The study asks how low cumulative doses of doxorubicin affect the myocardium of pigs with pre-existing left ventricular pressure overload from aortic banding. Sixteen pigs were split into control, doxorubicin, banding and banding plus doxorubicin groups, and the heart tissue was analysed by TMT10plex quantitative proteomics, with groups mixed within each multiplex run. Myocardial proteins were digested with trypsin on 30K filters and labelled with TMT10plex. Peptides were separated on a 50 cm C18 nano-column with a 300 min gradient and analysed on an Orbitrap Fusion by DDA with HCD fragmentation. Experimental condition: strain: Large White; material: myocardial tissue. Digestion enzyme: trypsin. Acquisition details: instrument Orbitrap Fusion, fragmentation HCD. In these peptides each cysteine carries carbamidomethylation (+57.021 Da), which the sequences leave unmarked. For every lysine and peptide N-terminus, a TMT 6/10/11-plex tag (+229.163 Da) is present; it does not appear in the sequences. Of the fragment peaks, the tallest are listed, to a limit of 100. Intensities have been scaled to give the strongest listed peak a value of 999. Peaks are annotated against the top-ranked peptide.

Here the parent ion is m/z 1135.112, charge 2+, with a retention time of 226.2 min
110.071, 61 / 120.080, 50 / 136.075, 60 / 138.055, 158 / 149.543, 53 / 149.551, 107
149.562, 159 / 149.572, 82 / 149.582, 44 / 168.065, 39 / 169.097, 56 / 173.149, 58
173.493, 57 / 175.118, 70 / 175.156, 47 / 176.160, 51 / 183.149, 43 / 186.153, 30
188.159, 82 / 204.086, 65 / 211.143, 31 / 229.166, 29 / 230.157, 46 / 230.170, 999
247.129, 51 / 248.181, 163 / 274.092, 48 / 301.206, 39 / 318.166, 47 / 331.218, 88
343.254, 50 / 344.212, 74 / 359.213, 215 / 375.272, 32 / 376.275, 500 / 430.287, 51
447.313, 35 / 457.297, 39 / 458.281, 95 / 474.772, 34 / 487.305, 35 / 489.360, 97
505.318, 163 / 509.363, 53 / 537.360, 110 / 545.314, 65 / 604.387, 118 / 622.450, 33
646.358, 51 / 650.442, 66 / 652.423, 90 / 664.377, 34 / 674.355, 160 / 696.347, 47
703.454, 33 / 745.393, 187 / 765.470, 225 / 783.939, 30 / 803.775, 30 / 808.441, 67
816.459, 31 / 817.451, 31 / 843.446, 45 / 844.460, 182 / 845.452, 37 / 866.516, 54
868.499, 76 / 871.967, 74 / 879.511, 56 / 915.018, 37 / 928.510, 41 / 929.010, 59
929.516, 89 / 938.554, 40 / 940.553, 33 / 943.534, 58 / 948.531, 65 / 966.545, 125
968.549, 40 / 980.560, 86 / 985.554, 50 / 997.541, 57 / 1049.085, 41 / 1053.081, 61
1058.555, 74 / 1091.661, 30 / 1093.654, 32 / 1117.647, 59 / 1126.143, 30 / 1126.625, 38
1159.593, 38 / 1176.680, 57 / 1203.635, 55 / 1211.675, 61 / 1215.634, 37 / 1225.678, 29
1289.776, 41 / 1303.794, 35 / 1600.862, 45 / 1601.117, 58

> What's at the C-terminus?
Lysine, K.

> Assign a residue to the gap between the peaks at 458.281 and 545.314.
The spacing comes out at 87.033. That corresponds to serine (S), residue mass 87.032.

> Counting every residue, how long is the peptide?
It has 16 residues.

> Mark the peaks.
- 136.075: imm Y
- 230.170: intact tag
- 331.218: a(1)
- 359.213: b(1)
- 376.275: y(1)
- 430.287: a(2)
- 458.281: b(2)
- 489.360: y(2)
- 545.314: b(3)
- 646.358: a(4)
- 652.423: y(3)
- 674.355: b(4)
- 745.393: b(5)
- 844.460: b(6)
- 868.499: y(5)
- 943.534: b(7)
- 997.541: y(6)
- 1058.555: b(8)
- 1211.675: y(8)

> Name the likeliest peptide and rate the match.
#1 EVSEAVVDTLESEYLK, probability 0.99

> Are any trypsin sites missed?
Missed sites: 0.

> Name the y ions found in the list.
y1, y2, y3, y5, y6 and y8.

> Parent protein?
Basement membrane-specific heparan sulfate proteoglycan core protein (A0A481BCW8), residues 110 to 125 (not unique: other genes encoding it, 14).

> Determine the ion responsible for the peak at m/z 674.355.
That's b(4) at m/z 674.355, in other words the first 4 residues (EVSE), charge 1+.